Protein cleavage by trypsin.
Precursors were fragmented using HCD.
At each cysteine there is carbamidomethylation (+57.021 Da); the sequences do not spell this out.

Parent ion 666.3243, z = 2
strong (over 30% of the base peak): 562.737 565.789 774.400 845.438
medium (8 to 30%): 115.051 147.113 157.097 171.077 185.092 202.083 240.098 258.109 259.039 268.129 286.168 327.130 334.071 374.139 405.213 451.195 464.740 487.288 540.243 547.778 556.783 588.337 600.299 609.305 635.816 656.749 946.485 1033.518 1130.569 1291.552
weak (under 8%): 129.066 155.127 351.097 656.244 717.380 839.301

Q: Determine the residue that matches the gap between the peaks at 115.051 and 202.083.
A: The gap amounts to 87.032; the matching residue is serine (S) at residue mass 87.032.

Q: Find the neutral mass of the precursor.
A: The value is 1330.634 Da, the product of (m/z − 1.00728) and 2.

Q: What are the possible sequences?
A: (+43.01)-ASPSTAGETPSGVK - 0.99

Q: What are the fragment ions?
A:
| m/z | ion |
|---|---|
| 115.051 | b1 |
| 129.066 | internal-AG |
| 147.113 | y1 |
| 157.097 | internal-GV |
| 185.092 | internal-SP |
| 202.083 | b2 |
| 240.098 | internal-AGE-H2O |
| 258.109 | internal-AGE |
| 464.740 | y10-H2O(2+) |
| 487.288 | y5 |
| 540.243 | b6-H2O |
| 556.783 | y12-H2O(2+) |
| 565.789 | y12(2+) |
| 588.337 | y6 |
| 600.299 | y13-H2O(2+) |
| 609.305 | y13(2+) |
| 717.380 | y7 |
| 774.400 | y8 |
| 845.438 | y9 |
| 946.485 | y10 |
| 1033.518 | y11 |
| 1130.569 | y12 |